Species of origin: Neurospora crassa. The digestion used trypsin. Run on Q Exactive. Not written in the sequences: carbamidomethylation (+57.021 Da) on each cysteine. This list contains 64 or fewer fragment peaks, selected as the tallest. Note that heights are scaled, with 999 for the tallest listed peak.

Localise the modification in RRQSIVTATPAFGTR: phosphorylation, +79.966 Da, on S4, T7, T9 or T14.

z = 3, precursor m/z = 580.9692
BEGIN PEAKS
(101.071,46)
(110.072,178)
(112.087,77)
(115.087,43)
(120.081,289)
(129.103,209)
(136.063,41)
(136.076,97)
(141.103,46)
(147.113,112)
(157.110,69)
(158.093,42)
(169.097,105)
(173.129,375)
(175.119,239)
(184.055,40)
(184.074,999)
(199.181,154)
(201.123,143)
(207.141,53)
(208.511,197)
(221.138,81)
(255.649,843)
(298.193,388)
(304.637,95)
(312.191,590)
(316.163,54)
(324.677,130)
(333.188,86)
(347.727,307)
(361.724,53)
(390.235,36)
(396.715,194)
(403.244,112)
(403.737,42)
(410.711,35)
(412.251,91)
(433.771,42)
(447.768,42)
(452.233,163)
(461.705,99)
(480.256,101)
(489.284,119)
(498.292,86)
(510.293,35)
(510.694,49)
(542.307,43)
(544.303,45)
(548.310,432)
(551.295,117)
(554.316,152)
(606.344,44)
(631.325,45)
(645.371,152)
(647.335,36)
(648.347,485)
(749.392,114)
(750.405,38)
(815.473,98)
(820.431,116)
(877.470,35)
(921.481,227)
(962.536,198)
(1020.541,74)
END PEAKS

The modification must be on S4, not on T7, to fit b4^2 at 304.637, b6^2 at 410.711 and y10 at 1020.541. S4 accounts for b4^2 at 304.637, y7 at 749.392 and y10 at 1020.541, which T9 cannot do. Checked against y6^2 at 324.677, y5 at 551.295 and y6 at 648.347: S4 fits, no fit for T14. The peptide is RRQS(+79.97)IVTATPAFGTR; the site is S4.

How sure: 99%
What each peak is: 101.071: Q immonium | 112.087: R-17 immonium | 120.081: F immonium | 141.103: PA-28 internal | 157.110: b2^2 | 158.093: y1-17 | 169.097: PA internal | 173.129: VT-28 internal | 175.119: y1 | 201.123: VT internal | 221.138: b3^2 | 255.649: b4-98^2 | 304.637: b4^2 | 312.191: b5-98^2 | 316.163: y3-17 | 324.677: y6^2 | 333.188: y3 | 361.724: b6-98^2 | 410.711: b6^2 | 412.251: b7-98^2 | 447.768: b8-98^2 | 452.233: b7-18^2 | 480.256: y4 | 498.292: b9-98^2 | 510.293: b4-98 | 548.310: precursor-98^3 | 551.295: y5 | 631.325: b11^2 | 648.347: y6 | 749.392: y7 | 1020.541: y10